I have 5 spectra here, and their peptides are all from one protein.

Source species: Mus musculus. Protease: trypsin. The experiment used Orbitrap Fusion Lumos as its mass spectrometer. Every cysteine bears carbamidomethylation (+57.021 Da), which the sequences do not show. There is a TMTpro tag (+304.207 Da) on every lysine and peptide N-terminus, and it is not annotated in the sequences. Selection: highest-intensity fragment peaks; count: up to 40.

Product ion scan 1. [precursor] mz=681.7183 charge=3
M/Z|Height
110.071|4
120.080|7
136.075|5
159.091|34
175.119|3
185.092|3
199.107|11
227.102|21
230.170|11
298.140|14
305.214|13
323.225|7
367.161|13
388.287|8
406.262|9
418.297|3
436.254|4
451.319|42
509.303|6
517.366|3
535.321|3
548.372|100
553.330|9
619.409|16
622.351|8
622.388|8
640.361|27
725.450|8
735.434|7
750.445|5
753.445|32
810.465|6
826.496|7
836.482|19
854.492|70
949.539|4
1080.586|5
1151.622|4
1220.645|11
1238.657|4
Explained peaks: y1 (451.319) | y2 (548.372) | y3 (619.409) | b1 (406.262) | b2 (553.330) | b3 (640.361) | b4 (753.445) | b5 (854.492) | b7 (1080.586) | b8 (1151.622) | b9 (1238.657) | b2-H2O (535.321) | b3-H2O (622.351) | b4-H2O (735.434) | b5-H2O (836.482) | b9-H2O (1220.645) | a4 (725.450) | a5 (826.496) | int. TP (199.107) | int. PE (227.102) | int. PEA (298.140) | imm(F) (120.080) | imm(W) (159.091) | cleaved tag (305.214)
Ranked matches:
1. TFSLTPEASWAPK, 99%

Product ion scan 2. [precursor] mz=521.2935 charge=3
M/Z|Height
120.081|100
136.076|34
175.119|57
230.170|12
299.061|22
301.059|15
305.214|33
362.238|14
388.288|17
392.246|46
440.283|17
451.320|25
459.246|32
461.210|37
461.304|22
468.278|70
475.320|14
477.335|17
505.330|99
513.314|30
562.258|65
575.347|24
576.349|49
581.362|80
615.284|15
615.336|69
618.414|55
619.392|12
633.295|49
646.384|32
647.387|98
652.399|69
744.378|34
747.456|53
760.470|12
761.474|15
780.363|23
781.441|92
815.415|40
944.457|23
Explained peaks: y1 (175.119) | y3 (459.246) | y5 (615.336) | y6 (744.378) | y7 (815.415) | y8 (944.457) | b1 (392.246) | b2 (505.330) | b3 (618.414) | b4 (747.456) | a2 (477.335) | imm(F) (120.081) | cleaved tag (305.214)
Ranked matches:
1. SILEAEGVFHR, 99%
Further peaks fit a co-eluting peptide: YLAEFATGNDR/3 at m/z 520.94, with y4 (461.210) | y5 (562.258) | b2 (581.362) | y6 (633.295) | b3 (652.399) | y7 (780.363) | b4 (781.441)

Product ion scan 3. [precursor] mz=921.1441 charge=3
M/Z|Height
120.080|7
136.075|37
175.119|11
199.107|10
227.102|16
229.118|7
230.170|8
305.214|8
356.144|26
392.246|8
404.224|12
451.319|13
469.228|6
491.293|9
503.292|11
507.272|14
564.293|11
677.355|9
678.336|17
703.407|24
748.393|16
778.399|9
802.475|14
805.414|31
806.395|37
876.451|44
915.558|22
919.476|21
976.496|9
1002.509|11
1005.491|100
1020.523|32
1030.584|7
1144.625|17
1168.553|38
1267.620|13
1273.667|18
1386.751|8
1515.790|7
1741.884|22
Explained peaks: y1 (175.119) | y3 (404.224) | y4 (503.292) | y6 (703.407) | y7 (802.475) | y8 (915.558) | y9 (1030.584) | y10 (1144.625) | y11 (1273.667) | y12 (1386.751) | y13 (1515.790) | y15 (1741.884) | b1 (392.246) | b2 (507.272) | b3 (564.293) | b4 (678.336) | b5 (806.395) | b6 (919.476) | b7 (1020.523) | b7-H2O (1002.509) | a5 (778.399) | int. TP (199.107) | int. PE (227.102) | int. DL (229.118) | int. PEE (356.144) | int. PEEI (469.228) | cleaved tag (305.214)
Ranked matches:
1. SDGNQLTPEEIENDLVTVVTQR, 99%

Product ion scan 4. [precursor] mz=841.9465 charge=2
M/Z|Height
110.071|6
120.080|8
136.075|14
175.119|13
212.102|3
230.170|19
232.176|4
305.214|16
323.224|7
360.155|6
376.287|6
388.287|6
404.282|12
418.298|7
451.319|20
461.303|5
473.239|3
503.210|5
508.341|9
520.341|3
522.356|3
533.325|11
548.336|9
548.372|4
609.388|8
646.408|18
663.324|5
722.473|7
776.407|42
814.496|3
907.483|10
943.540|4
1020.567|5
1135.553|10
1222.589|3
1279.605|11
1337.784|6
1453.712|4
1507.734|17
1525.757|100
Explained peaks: y1 (175.119) | y6 (663.324) | y7 (776.407) | y10 (1135.553) | y11 (1222.589) | y12 (1279.605) | b1 (404.282) | b2 (461.303) | b3 (548.336) | b6 (907.483) | b7 (1020.567) | a1 (376.287) | a3 (520.341) | int. PFD (360.155) | int. PFDL (473.239) | imm(F) (120.080) | cleaved tag (305.214)
Ranked matches:
1. VGSPFDLMVSGNR, 99%

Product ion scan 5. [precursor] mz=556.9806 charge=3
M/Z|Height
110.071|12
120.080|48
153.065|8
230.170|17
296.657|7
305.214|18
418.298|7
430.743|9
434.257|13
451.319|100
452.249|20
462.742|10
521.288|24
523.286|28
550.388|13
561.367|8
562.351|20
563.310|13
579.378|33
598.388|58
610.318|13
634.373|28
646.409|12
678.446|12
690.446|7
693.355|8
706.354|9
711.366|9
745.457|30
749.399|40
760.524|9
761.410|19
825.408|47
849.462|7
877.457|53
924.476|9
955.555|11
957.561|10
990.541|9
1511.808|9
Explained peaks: y1 (451.319) | y2 (598.388) | y3 (745.457) | b1 (452.249) | b2 (523.286) | b3 (610.318) | b4 (711.366) | b5 (825.408) | b6 (924.476) | b4-H2O (693.355) | b5-CH4SO (761.410) | imm(F) (120.080) | cleaved tag (305.214)
Ranked matches:
1. M(+15.99)ASTNVFFK, 99%

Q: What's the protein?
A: CD109 antigen (Cd109, Q8R422).

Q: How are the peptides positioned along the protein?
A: SILEAEGVFHR (71-81), MASTNVFFK (342-350), SDGNQLTPEEIENDLVTVVTQR (380-401), VGSPFDLMVSGNR (481-493), TFSLTPEASWAPK (518-530).

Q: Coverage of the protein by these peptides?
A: 68 of its 1442 residues (5%).